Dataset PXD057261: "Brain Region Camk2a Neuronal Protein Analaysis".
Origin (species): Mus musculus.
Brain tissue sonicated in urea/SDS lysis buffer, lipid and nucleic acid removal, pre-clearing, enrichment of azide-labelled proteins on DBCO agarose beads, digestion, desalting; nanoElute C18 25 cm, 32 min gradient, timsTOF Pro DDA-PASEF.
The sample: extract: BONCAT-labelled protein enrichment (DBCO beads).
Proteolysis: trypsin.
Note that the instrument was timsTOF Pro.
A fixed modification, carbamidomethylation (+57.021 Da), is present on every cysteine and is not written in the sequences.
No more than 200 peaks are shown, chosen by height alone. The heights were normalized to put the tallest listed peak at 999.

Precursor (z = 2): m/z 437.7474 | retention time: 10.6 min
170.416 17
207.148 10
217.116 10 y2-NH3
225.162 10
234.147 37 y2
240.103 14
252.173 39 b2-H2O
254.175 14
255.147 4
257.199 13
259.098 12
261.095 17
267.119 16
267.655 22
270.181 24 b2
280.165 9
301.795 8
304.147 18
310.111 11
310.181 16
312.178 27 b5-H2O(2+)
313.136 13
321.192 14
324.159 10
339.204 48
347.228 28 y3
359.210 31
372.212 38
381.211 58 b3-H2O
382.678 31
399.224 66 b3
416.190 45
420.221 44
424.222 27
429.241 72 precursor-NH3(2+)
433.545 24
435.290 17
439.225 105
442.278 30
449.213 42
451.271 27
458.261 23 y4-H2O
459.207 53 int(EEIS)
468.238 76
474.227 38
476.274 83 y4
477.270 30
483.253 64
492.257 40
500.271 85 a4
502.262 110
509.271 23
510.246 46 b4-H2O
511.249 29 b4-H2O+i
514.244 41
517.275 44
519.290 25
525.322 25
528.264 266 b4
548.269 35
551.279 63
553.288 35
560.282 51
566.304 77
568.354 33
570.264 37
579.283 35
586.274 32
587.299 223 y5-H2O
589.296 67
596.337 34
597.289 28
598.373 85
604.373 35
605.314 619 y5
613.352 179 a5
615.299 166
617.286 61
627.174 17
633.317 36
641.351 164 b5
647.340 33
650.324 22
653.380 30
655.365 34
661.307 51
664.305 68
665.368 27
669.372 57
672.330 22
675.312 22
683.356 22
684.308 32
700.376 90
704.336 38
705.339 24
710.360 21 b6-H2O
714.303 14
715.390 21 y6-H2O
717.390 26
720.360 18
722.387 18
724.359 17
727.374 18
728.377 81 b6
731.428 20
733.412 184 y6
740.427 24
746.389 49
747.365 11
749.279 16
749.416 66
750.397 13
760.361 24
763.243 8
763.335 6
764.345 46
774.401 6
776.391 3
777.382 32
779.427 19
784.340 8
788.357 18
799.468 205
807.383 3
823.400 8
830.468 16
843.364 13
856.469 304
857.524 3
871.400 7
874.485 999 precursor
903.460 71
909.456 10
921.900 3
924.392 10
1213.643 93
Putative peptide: (fo)-LKEEISK, leaning
Neutral mass: 873.480 Da